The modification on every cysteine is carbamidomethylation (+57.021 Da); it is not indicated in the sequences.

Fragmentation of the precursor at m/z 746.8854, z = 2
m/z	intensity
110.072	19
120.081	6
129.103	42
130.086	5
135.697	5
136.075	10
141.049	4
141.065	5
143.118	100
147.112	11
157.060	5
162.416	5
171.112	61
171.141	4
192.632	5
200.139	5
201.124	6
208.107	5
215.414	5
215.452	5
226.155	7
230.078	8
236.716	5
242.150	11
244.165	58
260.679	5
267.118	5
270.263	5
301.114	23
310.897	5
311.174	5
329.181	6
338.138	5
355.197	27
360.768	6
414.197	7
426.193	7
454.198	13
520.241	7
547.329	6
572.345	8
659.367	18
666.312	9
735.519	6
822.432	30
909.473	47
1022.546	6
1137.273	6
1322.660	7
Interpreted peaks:
147.112,y1 +K
244.165,y2 +P
572.345,y5 +SLQ
659.367,y6 +S
822.432,y7 +Y
909.473,y8 +S
1022.546,y9 +L
1322.660,y12 +ADN
171.112,b2 +AV
242.150,b3 +A
129.103,y1-H2O
130.086,y1-NH3
226.155,y2-H2O
355.197,y3-NH3
454.198,b5-NH3
143.118,a2
201.124,internal LS
230.078,internal DN
301.114,internal ADN
329.181,internal SLQ
414.197,internal ADNL
136.075,Imm-Y
Suggested sequence: AVADNLSYSSLQPK
Confidence: 0.99
Modified residues: none
Molecular formula: C65H105N17O23
Calculated mass: 1491.7569 Da
Share of listed intensity explained: 76%
Bond coverage: 9 of 13
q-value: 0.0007
Taxon: Salmo salar
Order not fixed by the main ion series: A1-V2, D4-N5, S10-Q12

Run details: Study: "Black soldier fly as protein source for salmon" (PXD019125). Taxonomy: Salmo salar. Skin mucus soluble protein (20 µg in PBS, pH 8 with ammonium bicarbonate) digested with trypsin overnight; nanoLC (Ultimate 3000) coupled to Q Exactive LC-MS/MS; MaxQuant label-free (MaxLFQ) quantification against salmon proteome. Conditions of this sample: material: skin mucus; time: 7 weeks of feeding. The enzyme used for digestion was trypsin. Peptides were fragmented with HCD and the spectra were recorded on Q Exactive.